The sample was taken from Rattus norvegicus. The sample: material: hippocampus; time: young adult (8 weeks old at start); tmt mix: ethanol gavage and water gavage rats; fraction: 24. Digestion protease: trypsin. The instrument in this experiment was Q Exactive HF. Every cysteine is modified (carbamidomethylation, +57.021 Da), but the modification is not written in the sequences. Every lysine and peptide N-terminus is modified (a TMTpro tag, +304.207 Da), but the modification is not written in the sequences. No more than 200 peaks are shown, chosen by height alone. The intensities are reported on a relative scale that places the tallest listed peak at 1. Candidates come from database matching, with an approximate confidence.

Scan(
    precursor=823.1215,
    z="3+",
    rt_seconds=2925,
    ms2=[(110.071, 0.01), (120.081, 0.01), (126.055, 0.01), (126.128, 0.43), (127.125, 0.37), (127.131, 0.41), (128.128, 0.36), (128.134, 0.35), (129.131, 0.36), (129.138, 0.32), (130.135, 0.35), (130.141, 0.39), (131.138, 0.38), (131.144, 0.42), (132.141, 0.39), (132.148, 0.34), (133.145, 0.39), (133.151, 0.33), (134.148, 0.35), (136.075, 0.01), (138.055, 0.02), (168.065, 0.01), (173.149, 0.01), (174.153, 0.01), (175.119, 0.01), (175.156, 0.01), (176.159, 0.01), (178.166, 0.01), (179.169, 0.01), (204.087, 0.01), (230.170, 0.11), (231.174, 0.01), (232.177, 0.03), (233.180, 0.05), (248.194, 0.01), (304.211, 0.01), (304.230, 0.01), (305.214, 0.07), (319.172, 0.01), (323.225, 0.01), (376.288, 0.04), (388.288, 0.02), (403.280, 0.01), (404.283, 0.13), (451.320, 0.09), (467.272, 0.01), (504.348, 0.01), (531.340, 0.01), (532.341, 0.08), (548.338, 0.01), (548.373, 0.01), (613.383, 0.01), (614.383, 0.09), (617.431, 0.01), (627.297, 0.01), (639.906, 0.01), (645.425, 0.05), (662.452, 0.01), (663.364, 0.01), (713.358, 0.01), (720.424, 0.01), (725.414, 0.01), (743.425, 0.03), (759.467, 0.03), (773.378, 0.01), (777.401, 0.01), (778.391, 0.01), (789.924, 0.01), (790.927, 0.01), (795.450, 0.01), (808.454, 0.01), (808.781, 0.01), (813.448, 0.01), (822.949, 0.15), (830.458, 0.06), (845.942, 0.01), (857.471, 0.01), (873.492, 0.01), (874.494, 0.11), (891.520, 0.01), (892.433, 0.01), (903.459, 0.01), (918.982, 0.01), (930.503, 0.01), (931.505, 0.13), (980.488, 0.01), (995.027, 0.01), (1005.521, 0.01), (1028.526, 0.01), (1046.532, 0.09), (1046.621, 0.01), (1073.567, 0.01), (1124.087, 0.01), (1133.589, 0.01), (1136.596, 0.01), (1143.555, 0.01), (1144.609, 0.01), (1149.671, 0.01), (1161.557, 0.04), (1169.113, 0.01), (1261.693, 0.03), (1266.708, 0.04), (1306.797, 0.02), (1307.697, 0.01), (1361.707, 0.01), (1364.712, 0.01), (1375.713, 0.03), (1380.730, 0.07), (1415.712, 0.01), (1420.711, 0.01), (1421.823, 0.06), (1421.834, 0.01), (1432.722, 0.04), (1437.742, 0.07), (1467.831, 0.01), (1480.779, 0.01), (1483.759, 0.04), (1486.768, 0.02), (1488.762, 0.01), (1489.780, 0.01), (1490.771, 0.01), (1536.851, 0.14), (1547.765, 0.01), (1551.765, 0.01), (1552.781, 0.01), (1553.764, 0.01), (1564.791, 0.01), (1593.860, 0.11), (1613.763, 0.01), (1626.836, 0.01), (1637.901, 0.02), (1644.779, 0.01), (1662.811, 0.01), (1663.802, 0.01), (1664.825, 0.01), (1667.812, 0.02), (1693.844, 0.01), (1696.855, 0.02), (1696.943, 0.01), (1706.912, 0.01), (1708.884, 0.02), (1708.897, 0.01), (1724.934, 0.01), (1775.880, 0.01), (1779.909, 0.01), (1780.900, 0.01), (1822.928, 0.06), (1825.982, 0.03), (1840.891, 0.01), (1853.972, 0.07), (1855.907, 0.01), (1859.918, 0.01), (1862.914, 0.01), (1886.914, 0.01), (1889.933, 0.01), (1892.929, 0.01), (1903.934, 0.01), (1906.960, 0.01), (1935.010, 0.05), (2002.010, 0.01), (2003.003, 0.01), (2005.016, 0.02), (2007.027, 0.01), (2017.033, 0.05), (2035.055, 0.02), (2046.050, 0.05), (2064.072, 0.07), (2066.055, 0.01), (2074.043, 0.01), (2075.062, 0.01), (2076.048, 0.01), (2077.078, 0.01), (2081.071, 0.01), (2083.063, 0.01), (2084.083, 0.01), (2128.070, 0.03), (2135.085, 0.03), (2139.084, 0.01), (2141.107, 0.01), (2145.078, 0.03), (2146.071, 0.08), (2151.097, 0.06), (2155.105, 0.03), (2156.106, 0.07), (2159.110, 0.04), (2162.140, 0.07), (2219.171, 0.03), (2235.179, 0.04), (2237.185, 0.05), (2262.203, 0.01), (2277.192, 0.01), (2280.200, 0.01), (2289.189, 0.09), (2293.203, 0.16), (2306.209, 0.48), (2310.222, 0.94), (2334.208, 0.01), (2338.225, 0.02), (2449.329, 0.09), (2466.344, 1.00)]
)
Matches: {"VQINDKDDTSEYK": 0.99}
Mods: only the fixed ones | Calculated monoisotopic mass: 2466.3424 Da | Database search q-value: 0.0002 | Taxon: Rattus norvegicus | Observed mass: 2466.343 Da
Fragment matches:
| m/z | ion |
|---|---|
| 126.128 | reporter |
| 127.125 | reporter |
| 127.131 | reporter |
| 128.128 | reporter |
| 128.134 | reporter |
| 129.131 | reporter |
| 129.138 | reporter |
| 130.135 | reporter |
| 130.141 | reporter |
| 131.138 | reporter |
| 131.144 | reporter |
| 132.141 | reporter |
| 132.148 | reporter |
| 133.145 | reporter |
| 133.151 | reporter |
| 134.148 | reporter |
| 136.075 | immonium Y |
| 305.214 | tag ion |
| 376.288 | a1 |
| 404.283 | b1 |
| 451.320 | y1 |
| 504.348 | a2 |
| 532.341 | b2 |
| 614.383 | y2 |
| 617.431 | a3 |
| 645.425 | b3 |
| 663.364 | int DKD |
| 725.414 | y3-H2O |
| 743.425 | y3 |
| 759.467 | b4 |
| 777.401 | int NDKD |
| 778.391 | int DKDD |
| 830.458 | y4 |
| 845.942 | y9-H2O++ |
| 857.471 | b5-NH3 |
| 874.494 | b5 |
| 903.459 | y10-NH3++ |
| 918.982 | b11-NH3++ |
| 931.505 | y5 |
| 1028.526 | y6-H2O |
| 1046.532 | y6 |
| 1143.555 | y7-H2O |
| 1161.557 | y7 |
| 1306.797 | b6 |
| 1421.823 | b7 |
| 1536.851 | b8 |
| 1593.860 | y8 |
| 1637.901 | b9 |
| 1696.943 | a10 |
| 1706.912 | b10-H2O |
| 1708.884 | y9 |
| 1724.934 | b10 |
| 1822.928 | y10 |
| 1825.982 | a11 |
| 1853.972 | b11 |
| 2017.033 | b12 |
| 2046.050 | y12-H2O |
| 2064.072 | y12 |